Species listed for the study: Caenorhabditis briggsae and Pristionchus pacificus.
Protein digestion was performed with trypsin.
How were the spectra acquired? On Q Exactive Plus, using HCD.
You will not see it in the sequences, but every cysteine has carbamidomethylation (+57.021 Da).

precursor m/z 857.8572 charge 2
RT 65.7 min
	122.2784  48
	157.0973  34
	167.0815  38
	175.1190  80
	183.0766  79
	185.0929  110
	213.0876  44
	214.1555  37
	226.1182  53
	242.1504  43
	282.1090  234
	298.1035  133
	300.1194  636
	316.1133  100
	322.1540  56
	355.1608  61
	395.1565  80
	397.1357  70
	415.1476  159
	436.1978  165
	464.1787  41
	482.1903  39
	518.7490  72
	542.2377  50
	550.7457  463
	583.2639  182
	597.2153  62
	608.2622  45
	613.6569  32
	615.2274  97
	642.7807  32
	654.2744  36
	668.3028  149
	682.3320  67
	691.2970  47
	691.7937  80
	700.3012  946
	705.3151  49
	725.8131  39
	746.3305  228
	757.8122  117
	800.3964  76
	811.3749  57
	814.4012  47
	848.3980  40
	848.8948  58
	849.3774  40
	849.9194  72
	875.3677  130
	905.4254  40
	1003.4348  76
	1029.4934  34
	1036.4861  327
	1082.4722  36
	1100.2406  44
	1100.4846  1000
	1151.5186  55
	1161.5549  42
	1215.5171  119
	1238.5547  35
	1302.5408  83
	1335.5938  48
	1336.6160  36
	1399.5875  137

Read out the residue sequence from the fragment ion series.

The precursor m/z of 857.8572 at charge 2+ translates to a neutral mass of 1713.700 Da.

From the C-terminus, the y series, with water plus one proton (19.018) as its origin:
y1 175.1190: +156.1012 = R
y2 322.1540: +147.0350 = M(+15.99)
y3 436.1978: +114.0438 = N
y4 583.2639: +147.0661 = F
y5 746.3305: +163.0666 = Y
y6 875.3677: +129.0372 = E
y7 1003.4348: +128.0671 = Q
y8 1100.4846: +97.0498 = P
y9 1215.5171: +115.0325 = D
y10 1302.5408: +87.0237 = S
y11 1399.5875: +97.0467 = P
Final y -> MH+: 315.12 = a gap that could be E + W

b ladder from the N-terminus, baseline proton = 1.007:
b 316.1133: +315.1060 = a gap that could be E + W
b 615.2274: +299.1141 = an unassigned stretch

Partial sequence: [315.1060 Da]PSDPQEYFNM[Oxidation]R.

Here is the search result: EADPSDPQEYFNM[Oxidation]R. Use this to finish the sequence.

EAD weighs 315.107, for the gap of 315.1060.
Its calculated mass is 1713.694 Da, and the precursor gives 1713.700.

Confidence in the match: very strong
Explained peaks: 175.1190 y1 | 322.1540 y2 | 436.1978 y3 | 583.2639 y4 | 746.3305 y5 | 875.3677 y6 | 1003.4348 y7 | 1100.4846 y8 | 550.7457 y8 2+ | 1215.5171 y9 | 608.2622 y9 2+ | 1302.5408 y10 | 1399.5875 y11 | 700.3012 y11 2+ | 757.8122 y12 2+ | 316.1133 b3 | 615.2274 b6 | 682.3320 y5-CH4SO | 811.3749 y6-CH4SO | 1036.4861 y8-CH4SO | 1082.4722 y8-H2O | 518.7490 y8-CH4SO 2+ | 542.2377 y8-NH3 2+ | 1151.5186 y9-CH4SO | 1335.5938 y11-CH4SO | 668.3028 y11-CH4SO 2+ | 691.2970 y11-H2O 2+ | 691.7937 y11-NH3 2+ | 725.8131 y12-CH4SO 2+ | 183.0766 b2-H2O | 298.1035 b3-H2O | 395.1565 b4-H2O | 482.1903 b5-H2O | 597.2153 b6-H2O | 157.0973 int. PS-CO | 167.0815 int. PS-H2O | 185.0929 int. PS | 213.0876 int. DP | 226.1182 int. PQ | 282.1090 int. DPS-H2O | 300.1194 int. DPS | 355.1608 int. PQE | 415.1476 int. DPSD | 654.2744 int. PSDPQE